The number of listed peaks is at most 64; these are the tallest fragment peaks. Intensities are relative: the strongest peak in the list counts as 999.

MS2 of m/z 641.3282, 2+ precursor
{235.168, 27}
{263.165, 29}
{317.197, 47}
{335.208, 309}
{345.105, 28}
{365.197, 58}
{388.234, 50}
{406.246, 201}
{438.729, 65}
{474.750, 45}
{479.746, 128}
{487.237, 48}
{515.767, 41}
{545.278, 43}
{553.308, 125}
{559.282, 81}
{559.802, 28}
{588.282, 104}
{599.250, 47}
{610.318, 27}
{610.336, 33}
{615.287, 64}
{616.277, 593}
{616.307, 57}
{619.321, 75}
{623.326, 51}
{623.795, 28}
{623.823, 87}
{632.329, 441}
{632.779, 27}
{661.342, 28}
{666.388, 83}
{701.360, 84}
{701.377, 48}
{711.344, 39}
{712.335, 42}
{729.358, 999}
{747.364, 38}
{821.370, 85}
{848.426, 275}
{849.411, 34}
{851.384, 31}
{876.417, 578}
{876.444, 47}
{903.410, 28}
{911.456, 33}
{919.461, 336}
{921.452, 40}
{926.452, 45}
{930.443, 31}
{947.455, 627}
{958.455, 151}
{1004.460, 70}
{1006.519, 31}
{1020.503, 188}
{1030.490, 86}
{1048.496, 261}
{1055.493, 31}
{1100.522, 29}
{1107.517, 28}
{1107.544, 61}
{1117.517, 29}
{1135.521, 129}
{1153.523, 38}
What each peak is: 553.308 (y(5)), 666.388 (y(6) +I), 616.277 (b(5)), 729.358 (b(6) +I), 876.417 (b(7) +F), 947.455 (b(8) +A), 1048.496 (b(9) +T), 1135.521 (b(10) +S), 599.250 (b(5)-NH3), 711.344 (b(6)-H2O), 712.335 (b(6)-NH3), 930.443 (b(8)-NH3), 1030.490 (b(9)-H2O), 1117.517 (b(10)-H2O), 701.360 (a(6)), 848.426 (a(7)), 919.461 (a(8)), 1107.544 (a(10)), 632.329 (precursor-H2O++)
Hits: {"[+57.0215]-ASRDEIFATSK": "45%", "ASRD[+57.0215]EIFATSK": "10%", "ASRDE[+57.0215]IFATSK": "10%"}
Measured neutral mass: 1280.642 Da

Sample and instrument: Sample organism: Mus musculus. Proteins were cut into peptides with trypsin.